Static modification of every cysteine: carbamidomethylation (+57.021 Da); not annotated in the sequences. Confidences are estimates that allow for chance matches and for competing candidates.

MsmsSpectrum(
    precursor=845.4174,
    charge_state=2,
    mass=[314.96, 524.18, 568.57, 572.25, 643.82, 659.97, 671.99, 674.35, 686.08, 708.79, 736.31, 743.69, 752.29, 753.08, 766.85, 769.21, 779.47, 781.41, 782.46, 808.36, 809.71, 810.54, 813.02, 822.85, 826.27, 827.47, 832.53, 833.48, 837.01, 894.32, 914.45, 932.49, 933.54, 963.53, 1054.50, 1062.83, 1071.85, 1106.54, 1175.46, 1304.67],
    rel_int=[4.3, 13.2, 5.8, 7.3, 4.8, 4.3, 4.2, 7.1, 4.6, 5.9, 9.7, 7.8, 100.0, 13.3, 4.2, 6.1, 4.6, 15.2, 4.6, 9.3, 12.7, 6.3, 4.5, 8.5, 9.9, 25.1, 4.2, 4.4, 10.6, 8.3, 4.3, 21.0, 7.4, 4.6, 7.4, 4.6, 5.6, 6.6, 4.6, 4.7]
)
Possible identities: {"ASVQEDKPTDITTER": 0.99}
Explained intensity: 22% | Bonds covered: 4 of 14 | Source protein: Uncharacterized protein (KP509_34G055000, A0A8T2QK62) | Position in protein: 6192-6206 | Measured neutral mass: 1688.820 Da
Interpreted peaks:
y14 2+	809.71
a8	827.47
y8-H2O	914.45
y8	932.49
y8 13C	933.54
b10-NH3	1054.50
y10	1175.46
y11	1304.67

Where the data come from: The biological source of the sample is Ceratopteris richardii. Experimental condition: run type: fraction series; material: frond extract; extract: native extract, size exclusion chromatography. Proteins were digested with trypsin. Tandem mass spectra were obtained on Orbitrap Fusion. Fragment masses are of low resolution, good to about 0.5 m/z.